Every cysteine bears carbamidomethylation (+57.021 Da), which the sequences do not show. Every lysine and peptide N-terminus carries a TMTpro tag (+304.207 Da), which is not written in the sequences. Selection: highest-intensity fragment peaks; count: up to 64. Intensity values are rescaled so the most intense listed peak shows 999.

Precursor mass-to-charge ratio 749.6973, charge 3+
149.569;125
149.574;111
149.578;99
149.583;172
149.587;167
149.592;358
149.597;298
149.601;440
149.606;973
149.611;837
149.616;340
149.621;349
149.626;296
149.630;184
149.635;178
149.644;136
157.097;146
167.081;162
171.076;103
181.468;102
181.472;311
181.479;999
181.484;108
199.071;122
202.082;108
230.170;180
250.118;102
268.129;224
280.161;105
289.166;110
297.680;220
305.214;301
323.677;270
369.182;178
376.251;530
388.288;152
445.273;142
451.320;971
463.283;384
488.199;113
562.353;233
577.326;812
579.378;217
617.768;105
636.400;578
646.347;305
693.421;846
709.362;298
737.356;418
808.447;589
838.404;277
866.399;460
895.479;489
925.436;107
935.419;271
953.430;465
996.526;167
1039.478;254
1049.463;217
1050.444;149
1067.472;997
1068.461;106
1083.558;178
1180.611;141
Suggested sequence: ASNCESNPSTSN[Deamidated]GGQK
Match confidence: secure
Modified residues: deamidation on N12; Formula: C77[13C]14H149N23[15N]4O36S; Theoretical neutral mass: 2246.0730 Da; Mass error: -1.3 ppm; Share of listed intensity explained: 54%; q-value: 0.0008; Taxon: Mus musculus; Order taken from the database: none
Peaks accounted for: [(1067.472, "b7"), (451.320, "y1"), (693.421, "y4"), (577.326, "b3"), (808.447, "y5"), (636.400, "y3"), (376.251, "b1"), (895.479, "y6"), (953.430, "b6"), (866.399, "b5"), (737.356, "b4"), (463.283, "b2"), (305.214, "tag ion"), (709.362, "a4"), (838.404, "a5"), (935.419, "b6-H2O"), (1039.478, "a7"), (562.353, "y2-NH3"), (1049.463, "b7-H2O"), (579.378, "y2"), (1083.558, "y8"), (996.526, "y7"), (1050.444, "b7-NH3"), (445.273, "b2-H2O"), (1180.611, "y9"), (488.199, "internal PSTSN[Deamidated]"), (202.082, "internal SN"), (925.436, "a6")]

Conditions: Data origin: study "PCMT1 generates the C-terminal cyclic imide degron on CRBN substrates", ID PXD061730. Organisms in this study: Homo sapiens and Mus musculus. Conditions of this sample: run type: fraction series; material: hippocampus; tmt channels: wild type and Crbn knockout mice (4 each); fraction: 10. The peptides come from proteins digested with trypsin. The instrument was Orbitrap Eclipse, and the fragmentation method was HCD.